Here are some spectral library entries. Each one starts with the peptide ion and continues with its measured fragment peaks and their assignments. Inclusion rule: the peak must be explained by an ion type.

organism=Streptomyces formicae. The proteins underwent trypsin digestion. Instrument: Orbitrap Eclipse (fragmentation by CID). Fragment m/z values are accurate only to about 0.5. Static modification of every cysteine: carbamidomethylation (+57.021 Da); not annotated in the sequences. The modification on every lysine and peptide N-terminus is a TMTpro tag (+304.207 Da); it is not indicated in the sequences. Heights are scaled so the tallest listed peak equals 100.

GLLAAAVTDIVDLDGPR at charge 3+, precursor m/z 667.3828
mz[329.20]=45 [y3]
mz[401.27]=38 [b6++]
mz[444.28]=24 [y4]
mz[445.12]=7 [y4 iso1]
mz[450.84]=76 [b7++]
mz[501.34]=28 [b8++]
mz[557.31]=16 [y5]
mz[558.83]=31 [b9++]
mz[588.40]=6 [b3]
mz[615.41]=100 [b10++]
mz[655.36]=13 [y6-NH3]
mz[659.47]=9 [b4]
mz[672.36]=11 [y6]
mz[722.47]=14 [b12++]
mz[730.49]=14 [b5]
mz[753.38]=6 [y7-H2O]
mz[771.42]=52 [y7]
mz[772.33]=17 [y7 iso1]
mz[778.98]=45 [b13++]
mz[801.53]=23 [b6]
mz[836.53]=7 [b14++]
mz[865.00]=10 [b15++]
mz[884.50]=15 [y8]
mz[900.60]=16 [b7]
mz[999.53]=21 [y9]
mz[1000.53]=8 [y9 iso1]
mz[1100.59]=18 [y10]
mz[1101.55]=8 [y10 iso1]
mz[1116.64]=9 [b9]
Estimated probability: 0.99